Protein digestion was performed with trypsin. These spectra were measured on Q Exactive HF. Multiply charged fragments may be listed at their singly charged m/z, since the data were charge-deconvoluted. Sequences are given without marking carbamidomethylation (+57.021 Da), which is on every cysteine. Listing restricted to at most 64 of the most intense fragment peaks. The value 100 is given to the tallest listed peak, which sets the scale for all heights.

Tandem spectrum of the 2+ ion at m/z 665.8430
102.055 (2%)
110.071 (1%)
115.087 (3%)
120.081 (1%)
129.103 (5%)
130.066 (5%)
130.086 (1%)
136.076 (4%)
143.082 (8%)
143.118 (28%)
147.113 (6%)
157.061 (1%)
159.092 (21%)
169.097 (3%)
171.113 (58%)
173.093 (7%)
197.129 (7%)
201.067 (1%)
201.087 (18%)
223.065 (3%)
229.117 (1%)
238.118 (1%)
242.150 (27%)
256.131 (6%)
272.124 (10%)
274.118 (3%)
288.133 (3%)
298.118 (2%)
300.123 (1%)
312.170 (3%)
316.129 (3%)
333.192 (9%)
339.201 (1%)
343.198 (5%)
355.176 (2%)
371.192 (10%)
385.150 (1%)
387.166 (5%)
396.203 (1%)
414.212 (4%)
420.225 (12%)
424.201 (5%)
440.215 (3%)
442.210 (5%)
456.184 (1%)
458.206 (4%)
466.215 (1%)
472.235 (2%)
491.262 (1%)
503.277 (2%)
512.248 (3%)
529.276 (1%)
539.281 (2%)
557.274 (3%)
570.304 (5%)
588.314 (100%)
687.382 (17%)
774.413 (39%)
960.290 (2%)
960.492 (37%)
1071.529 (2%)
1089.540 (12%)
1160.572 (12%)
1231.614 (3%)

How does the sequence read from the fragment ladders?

The precursor is at m/z 665.8430, its charge is 2+, and its neutral mass is 1329.671 Da.

Beginning at water plus a proton (19.018), read the y ions from the C-terminus:
y1 147.113: +128.095 = K
y2 333.192: +186.079 = W
y3 420.225: +87.033 = S
y4 491.262: +71.037 = A
y5 588.314: +97.052 = P
y6 687.382: +99.068 = V
y7 774.413: +87.031 = S
y8 960.492: +186.079 = W
y9 1089.540: +129.048 = E
y10 1160.572: +71.032 = A
y11 1231.614: +71.042 = A
Spacing between the final y ion and MH+: 99.06 = V

b ladder, read from the N-terminal end, beginning with a proton (1.007):
b2 171.113: +170.106 = a gap that fits A + V, or G + L/I (order open)
b3 242.150: +71.037 = A
b4 371.192: +129.042 = E
b5 557.274: +186.082 = W

The peptide comes out as VAAEWSVPASWK, calculated mass 1329.672 Da.

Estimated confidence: almost certain, 99%
Fragment matches:
- 102.055: Imm-E
- 115.087: internal AA-CO
- 129.103: y(1)-H2O
- 130.086: y(1)-NH3
- 143.082: internal AA
- 143.118: a(2)
- 147.113: y(1)
- 159.092: Imm-W
- 169.097: internal PA
- 171.113: b(2)
- 173.093: internal AE-CO
- 197.129: internal VP
- 201.087: internal AE
- 238.118: internal PAS-H2O
- 242.150: b(3)
- 256.131: internal PAS
- 272.124: internal AAE
- 274.118: internal WS
- 288.133: internal EW-CO
- 298.118: internal EW-H2O
- 316.129: internal EW
- 333.192: y(2)
- 343.198: a(4)
- 371.192: b(4)
- 387.166: internal AEW
- 420.225: y(3)
- 442.210: internal PASW
- 458.206: internal AAEW
- 472.235: y(8)-NH3++
- 491.262: y(4)
- 529.276: a(5)
- 557.274: b(5)
- 570.304: y(5)-H2O
- 588.314: y(5)
- 687.382: y(6)
- 774.413: y(7)
- 960.492: y(8)
- 1071.529: y(9)-H2O
- 1089.540: y(9)
- 1160.572: y(10)
- 1231.614: y(11)